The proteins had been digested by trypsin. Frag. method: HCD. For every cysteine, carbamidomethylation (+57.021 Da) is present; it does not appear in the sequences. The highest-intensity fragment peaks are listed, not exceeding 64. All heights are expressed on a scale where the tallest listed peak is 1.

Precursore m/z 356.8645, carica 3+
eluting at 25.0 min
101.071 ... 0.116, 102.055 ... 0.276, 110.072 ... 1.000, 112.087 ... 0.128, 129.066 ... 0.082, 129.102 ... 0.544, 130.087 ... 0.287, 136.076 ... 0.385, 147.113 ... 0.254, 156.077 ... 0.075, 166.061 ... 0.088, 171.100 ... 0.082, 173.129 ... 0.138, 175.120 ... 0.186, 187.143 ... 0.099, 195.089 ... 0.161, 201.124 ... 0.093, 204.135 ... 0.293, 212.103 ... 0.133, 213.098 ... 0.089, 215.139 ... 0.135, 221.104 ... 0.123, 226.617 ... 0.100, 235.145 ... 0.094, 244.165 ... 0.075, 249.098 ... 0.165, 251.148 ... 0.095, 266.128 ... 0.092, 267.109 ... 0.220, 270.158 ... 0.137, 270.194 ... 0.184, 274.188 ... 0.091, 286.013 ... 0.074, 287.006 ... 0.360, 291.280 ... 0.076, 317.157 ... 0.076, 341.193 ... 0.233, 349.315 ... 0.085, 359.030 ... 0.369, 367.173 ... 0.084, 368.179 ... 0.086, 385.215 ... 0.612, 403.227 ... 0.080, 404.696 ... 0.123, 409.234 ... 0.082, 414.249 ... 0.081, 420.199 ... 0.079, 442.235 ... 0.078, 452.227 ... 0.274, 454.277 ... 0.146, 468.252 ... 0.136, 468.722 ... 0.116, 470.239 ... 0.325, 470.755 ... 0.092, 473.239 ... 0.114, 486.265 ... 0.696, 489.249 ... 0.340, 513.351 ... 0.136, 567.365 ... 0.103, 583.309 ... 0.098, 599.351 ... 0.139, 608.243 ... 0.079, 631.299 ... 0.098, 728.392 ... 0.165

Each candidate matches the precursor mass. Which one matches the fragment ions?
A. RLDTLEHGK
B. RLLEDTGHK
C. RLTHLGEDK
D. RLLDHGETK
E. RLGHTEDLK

Answer: A

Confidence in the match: 0.99
Assigned peaks:
Imm-E 102.06
Imm-H 110.07
Imm-R-17 112.09
y1-18 129.10
y1-17 130.09
y1 147.11
y3^2 171.10
int(TL-28) 187.14
int(HG) 195.09
y2 204.14
int(TL) 215.14
y4-18^2 226.62
int(EH-18) 249.10
int(EH) 267.11
b2 270.19
y3 341.19
b3 385.22
y4-18 452.23
b4-18 468.25
y4 470.24
b4 486.27
y5 583.31
b5 599.35
b6 728.39